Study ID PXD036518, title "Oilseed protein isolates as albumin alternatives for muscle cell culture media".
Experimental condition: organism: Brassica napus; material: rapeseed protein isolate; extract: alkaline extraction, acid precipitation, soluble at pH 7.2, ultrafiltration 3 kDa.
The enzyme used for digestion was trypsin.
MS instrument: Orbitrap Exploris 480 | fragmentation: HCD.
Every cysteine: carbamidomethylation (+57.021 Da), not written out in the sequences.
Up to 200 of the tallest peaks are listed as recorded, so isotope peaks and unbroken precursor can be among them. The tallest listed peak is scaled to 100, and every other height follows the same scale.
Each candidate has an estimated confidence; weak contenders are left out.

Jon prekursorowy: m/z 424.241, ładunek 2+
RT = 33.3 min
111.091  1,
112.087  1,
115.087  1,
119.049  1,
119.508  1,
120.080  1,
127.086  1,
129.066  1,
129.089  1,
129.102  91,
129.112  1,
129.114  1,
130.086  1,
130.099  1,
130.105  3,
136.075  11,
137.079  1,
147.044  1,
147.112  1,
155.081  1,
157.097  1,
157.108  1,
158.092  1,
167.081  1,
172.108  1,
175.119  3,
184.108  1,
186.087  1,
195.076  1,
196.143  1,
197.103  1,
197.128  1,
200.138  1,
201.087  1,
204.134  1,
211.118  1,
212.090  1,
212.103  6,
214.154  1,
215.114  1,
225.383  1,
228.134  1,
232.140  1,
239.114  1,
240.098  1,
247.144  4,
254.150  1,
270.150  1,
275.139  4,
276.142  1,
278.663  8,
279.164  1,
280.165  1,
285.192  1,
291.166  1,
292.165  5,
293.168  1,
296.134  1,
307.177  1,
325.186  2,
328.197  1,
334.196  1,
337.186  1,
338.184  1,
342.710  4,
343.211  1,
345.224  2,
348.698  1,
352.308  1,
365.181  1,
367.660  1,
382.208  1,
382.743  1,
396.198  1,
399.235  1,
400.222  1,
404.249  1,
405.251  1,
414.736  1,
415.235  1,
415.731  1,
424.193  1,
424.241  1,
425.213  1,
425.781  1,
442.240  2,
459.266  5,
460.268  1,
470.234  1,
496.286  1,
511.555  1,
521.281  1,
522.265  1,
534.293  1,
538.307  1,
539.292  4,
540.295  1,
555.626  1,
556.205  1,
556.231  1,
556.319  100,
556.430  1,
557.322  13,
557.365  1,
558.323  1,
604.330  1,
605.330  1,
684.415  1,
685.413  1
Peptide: KYPNGLR
Match probability: 98%
Alternatives: none in contention
Modified residues: none
Theoretical neutral mass: 846.4712 Da
Matched intensity: 56%
Backbone bonds with an ion: 4 of 6
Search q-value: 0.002
Order not fixed by the main ion series: K1-Y2, G5-L6
Peaks accounted for: 112.087 imm R-NH3, 129.114 imm R, 136.075 imm Y, 137.079 imm Y M+1, 157.108 y1-H2O, 158.092 y1-NH3, 175.119 y1, 184.108 int(PN-CO), 212.103 int(PN), 270.150 y5-NH3(2+), 275.139 b2-NH3, 276.142 b2-NH3 M+1, 278.663 y5(2+), 279.164 y5(2+) M+1, 292.165 b2, 293.168 b2 M+1, 328.197 y3-NH3, 337.186 b6(2+), 345.224 y3, 382.208 int(PNGL), 415.731 p-NH3(2+), 424.241 p(2+), 442.240 y4-NH3, 459.266 y4, 460.268 y4 M+1, 539.292 y5-NH3, 540.295 y5-NH3 M+1, 556.319 y5, 557.322 y5 M+1, 558.323 y5 M+2